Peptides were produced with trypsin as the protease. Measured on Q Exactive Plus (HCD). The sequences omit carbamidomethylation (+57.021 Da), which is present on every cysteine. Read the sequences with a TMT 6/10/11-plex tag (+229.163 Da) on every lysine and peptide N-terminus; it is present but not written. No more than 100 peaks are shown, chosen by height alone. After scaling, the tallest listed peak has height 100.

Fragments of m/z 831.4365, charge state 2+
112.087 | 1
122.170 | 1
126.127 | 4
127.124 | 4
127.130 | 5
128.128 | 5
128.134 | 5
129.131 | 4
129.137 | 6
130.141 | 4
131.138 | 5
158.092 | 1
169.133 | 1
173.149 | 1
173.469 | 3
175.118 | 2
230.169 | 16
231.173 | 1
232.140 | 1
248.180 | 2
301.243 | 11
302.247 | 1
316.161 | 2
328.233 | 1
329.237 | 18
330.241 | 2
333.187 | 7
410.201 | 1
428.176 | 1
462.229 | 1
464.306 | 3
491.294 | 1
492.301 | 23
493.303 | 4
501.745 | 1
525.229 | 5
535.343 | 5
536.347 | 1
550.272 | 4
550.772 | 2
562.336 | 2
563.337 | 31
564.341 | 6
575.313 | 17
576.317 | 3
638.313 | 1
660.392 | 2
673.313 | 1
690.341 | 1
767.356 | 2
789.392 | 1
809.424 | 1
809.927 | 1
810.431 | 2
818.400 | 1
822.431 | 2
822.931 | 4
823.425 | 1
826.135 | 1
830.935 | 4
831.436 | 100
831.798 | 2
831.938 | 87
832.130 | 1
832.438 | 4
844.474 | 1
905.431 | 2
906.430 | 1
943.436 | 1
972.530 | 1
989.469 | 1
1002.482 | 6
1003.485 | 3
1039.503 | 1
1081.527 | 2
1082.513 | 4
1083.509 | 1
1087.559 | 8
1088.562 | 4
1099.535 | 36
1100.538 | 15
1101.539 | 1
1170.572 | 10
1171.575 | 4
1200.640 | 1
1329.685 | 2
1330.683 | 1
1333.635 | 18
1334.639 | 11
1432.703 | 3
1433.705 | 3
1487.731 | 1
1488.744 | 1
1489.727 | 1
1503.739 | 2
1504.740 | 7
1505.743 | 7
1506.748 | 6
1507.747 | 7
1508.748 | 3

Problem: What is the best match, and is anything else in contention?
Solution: VYAPPSQDIETGR (0.99)

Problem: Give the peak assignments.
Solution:
112.087  imm(R-NH3)
126.127  reporter
127.124  reporter
127.130  reporter
128.128  reporter
128.134  reporter
129.131  reporter
129.137  reporter
130.141  reporter
131.138  reporter
158.092  y1-NH3
175.118  y1
230.169  intact tag
231.173  intact tag isotope
232.140  y2
301.243  a1
302.247  a1 isotope
316.161  y3-NH3
329.237  b1
330.241  b1 isotope
333.187  y3
410.201  internal PPSQ
428.176  internal PSQD
462.229  y4
464.306  a2
492.301  b2
493.303  b2 isotope
501.745  y9++
525.229  internal PPSQD
535.343  a3
536.347  a3 isotope
550.272  y10++
550.772  y10++ isotope
563.337  b3
564.341  b3 isotope
575.313  y5
576.317  y5 isotope
638.313  internal PPSQDI
660.392  b4
673.313  y6-NH3
690.341  y6
818.400  y7
822.431  parent-H2O++
822.931  parent-NH3++
823.425  parent-NH3++ isotope
831.436  parent++
831.938  parent++ isotope
832.438  parent++ 2nd isotope
844.474  b6
905.431  y8
906.430  y8 isotope
972.530  b7
1002.482  y9
1003.485  y9 isotope
1081.527  y10-H2O
1082.513  y10-NH3
1083.509  y10-NH3 isotope
1087.559  b8
1088.562  b8 isotope
1099.535  y10
1100.538  y10 isotope
1101.539  y10 2nd isotope
1170.572  y11
1171.575  y11 isotope
1200.640  b9
1329.685  b10
1330.683  b10 isotope
1333.635  y12
1334.639  y12 isotope

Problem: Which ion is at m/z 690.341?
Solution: You are looking at y6 at m/z 690.341, which corresponds to the last 6 residues (DIETGR), charge 1+.

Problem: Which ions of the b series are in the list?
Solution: b1, b2, b3, b4, b6, b7, b8, b9 and b10.